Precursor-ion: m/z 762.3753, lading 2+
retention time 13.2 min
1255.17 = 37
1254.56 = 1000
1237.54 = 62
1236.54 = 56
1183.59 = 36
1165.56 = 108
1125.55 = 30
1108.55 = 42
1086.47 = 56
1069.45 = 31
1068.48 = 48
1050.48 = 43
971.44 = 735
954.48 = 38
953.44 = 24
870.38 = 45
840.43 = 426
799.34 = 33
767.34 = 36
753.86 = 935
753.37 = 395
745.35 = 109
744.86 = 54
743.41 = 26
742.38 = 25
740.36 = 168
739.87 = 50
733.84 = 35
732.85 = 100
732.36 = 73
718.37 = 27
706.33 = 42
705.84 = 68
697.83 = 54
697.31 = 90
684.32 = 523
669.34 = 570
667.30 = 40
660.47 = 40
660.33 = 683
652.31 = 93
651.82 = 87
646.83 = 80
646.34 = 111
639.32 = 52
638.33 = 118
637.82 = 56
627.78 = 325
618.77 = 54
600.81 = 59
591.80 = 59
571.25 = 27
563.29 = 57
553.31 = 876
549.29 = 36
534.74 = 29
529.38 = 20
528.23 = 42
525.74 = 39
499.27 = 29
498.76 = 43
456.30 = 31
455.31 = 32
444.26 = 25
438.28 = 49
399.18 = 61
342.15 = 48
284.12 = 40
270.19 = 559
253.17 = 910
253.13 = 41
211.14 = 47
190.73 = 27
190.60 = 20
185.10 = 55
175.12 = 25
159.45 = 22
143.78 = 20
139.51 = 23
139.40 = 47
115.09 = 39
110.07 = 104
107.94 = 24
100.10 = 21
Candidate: LRPADTADREGHW, probability 99%
Error: +5.5 ppm; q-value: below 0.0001; Source protein: MTH1175-like domain family protein (DVU_2108, Q72A89); Position in protein: 107-119; Taxon: Nitratidesulfovibrio vulgaris
Explained peaks: 1254.56 [y11], 753.86 [prec-NH3²⁺], 253.17 [b2-NH3], 553.31 [b5], 971.44 [y8], 660.33 [b12²⁺], 270.19 [b2], 684.32 [y5], 840.43 [b8], 753.37 [prec-H2O²⁺], 627.78 [y11²⁺], 1165.56 [b11-NH3], 110.07 [immonium H], 652.31 [b12-NH3²⁺ M+1], 697.31 [y12-NH3²⁺], 651.82 [b12-NH3²⁺], 705.84 [y12²⁺], 1237.54 [y11-NH3], 399.18 [y3], 591.80 [b11²⁺], 563.29 [b10²⁺], 1086.47 [y9], 1236.54 [y11-H2O], 618.77 [y11-H2O²⁺], 438.28 [b4], 342.15 [y2], 498.76 [b9²⁺], 528.23 [y4], 1108.55 [b10-NH3], 284.12 [PAD internal], 667.30 [y5-NH3], 1069.45 [y9-NH3], 534.74 [y9-H2O²⁺]

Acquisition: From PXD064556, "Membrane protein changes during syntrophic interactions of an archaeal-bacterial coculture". The study covers Nitratidesulfovibrio vulgaris str. Hildenborough and Methanococcus maripaludis S2. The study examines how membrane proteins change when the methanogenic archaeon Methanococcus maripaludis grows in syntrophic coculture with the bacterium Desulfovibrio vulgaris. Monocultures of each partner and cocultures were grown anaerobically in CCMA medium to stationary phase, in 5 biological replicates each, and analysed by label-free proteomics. The sample: material: whole cells; medium: CCMA medium, anaerobic, 37 °C; time: stationary phase. Digest: trypsin. Note that the data were acquired on Orbitrap Exploris 480 with HCD fragmentation.